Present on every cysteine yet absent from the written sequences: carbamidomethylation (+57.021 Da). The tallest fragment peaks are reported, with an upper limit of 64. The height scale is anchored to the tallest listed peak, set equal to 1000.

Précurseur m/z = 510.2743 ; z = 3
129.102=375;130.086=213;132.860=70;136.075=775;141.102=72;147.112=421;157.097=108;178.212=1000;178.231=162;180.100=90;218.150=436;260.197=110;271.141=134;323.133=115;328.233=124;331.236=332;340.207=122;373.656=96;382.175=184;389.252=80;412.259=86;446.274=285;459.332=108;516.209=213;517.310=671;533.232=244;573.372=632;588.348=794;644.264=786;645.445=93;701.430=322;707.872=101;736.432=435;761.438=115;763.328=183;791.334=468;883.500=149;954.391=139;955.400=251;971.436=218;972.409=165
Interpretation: VGADDQK(gg)IAAGTLR (very likely)
Formula: C63H109N21O23
Matched intensity: 23%
Bonds covered: 6 of 13
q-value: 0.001
From protein: Diphthine methyl ester synthase (DPH5, Q9H2P9)
Taxon: Homo sapiens
Residues whose order the peaks leave open: V1-G2, A3-K7, T12-R14
Annotation: 588.348: y6; 517.310: y5; 129.102: a2; 701.430: y7; 446.274: y4; 157.097: b2; 389.252: y3

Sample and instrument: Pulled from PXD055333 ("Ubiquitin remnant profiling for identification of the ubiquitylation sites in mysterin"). Biological source: Homo sapiens. The sample: strain: HEK293T; material: cells; genotype: mysterin RZ finger mutant (H4509A) overexpression; extract: K-ε-GG ubiquitin remnant peptide enrichment. The peptides come from proteins digested with trypsin. Instrument and fragmentation method: Orbitrap Fusion Lumos, HCD.